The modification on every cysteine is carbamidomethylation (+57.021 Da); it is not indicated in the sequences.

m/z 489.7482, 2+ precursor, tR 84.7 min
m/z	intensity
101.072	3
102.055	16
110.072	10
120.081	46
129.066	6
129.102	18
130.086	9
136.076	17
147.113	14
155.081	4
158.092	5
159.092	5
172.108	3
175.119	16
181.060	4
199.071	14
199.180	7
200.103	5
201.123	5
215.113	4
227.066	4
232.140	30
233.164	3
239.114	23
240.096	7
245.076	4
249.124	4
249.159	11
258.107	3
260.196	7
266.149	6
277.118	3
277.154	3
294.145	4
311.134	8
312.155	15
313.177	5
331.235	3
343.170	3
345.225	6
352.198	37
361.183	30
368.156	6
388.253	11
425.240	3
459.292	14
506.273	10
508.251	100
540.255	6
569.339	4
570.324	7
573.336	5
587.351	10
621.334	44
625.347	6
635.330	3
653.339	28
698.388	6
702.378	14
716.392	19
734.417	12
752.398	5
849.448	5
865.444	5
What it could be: {"ES[Formyl]LLFEGR": "75%", "[Formyl]-ESLLFEGR": "15%"}
From protein: Hexokinase-1 (Hk1, P17710); Position in protein: 372-379; Taxon: Mus musculus; Measured neutral mass: 977.482 Da
Fragment annotation for the first candidate: y4 = 508.251, immonium F = 120.081, y5 = 621.334, y2 = 232.140, y3 = 361.183, y1 = 175.119, a1 = 102.055, y6 = 734.417, y7 = 849.448, y1-NH3 = 158.092, b2 = 245.076, int. FE-CO = 249.124, b2-H2O = 227.066, y2-NH3 = 215.113, int. FE = 277.118, y3-H2O = 343.170

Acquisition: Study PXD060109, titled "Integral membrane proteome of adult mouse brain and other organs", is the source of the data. Species of origin: Mus musculus. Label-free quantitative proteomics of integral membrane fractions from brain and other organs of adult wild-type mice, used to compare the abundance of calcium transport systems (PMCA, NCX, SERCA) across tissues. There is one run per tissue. The sample: genotype: wild type; material: forebrain; extract: integral membrane fraction (carbonate-extracted); time: adult. The protein sample was treated with trypsin for digestion.